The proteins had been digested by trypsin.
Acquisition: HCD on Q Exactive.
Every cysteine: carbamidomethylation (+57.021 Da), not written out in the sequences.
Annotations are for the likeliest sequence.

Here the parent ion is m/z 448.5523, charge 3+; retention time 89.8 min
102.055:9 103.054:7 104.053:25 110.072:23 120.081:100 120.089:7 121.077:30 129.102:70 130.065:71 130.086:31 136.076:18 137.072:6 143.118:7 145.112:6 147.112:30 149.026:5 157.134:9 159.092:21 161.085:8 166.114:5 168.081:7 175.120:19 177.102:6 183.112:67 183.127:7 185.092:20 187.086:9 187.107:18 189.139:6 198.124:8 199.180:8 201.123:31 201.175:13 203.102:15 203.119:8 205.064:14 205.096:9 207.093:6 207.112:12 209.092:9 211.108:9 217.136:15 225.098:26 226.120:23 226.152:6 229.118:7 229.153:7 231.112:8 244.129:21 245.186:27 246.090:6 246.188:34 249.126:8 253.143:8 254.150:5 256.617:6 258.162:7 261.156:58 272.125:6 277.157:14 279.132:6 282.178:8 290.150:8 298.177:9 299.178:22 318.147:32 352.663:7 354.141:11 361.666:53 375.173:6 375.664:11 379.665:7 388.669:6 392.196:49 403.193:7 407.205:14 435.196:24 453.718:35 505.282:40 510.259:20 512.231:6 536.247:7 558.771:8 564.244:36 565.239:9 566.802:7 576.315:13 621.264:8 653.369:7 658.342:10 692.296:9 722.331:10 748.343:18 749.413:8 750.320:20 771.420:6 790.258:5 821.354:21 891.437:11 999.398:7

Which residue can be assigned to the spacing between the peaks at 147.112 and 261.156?
The difference is 114.044, which corresponds to asparagine (N), residue mass 114.043.

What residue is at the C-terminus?
K, that is, lysine.

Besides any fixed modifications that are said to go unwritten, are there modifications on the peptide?
Nope.

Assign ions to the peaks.
147.112 y1 | 261.156 y2 | 392.196 y3 | 505.282 y4 | 253.143 y4^2 | 576.315 y5 | 891.437 y7 | 229.118 b2 | 129.102 y1-H2O | 130.086 y1-NH3 | 244.129 y2-NH3 | 375.173 y3-NH3 | 211.108 b2-H2O | 435.196 b4-H2O | 564.244 b5-H2O | 750.320 b6-H2O | 375.664 b6-H2O^2 | 821.354 b7-H2O | 102.055 a1 | 201.123 a2 | 354.141 internal-SHE | 104.053 imm(M) | 110.072 imm(H) | 159.092 imm(W)

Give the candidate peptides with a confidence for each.
1. EVSHEWALMNK (confidence 99%)

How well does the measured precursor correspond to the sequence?
Since the calculated m/z is 448.5519, the error works out to +0.8 ppm.

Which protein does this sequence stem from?
Histidine kinase/HSP90-like ATPase domain-containing protein (LOC112286538, A9TFM2), residues 262 to 272 (other genes whose proteins hold it: 2).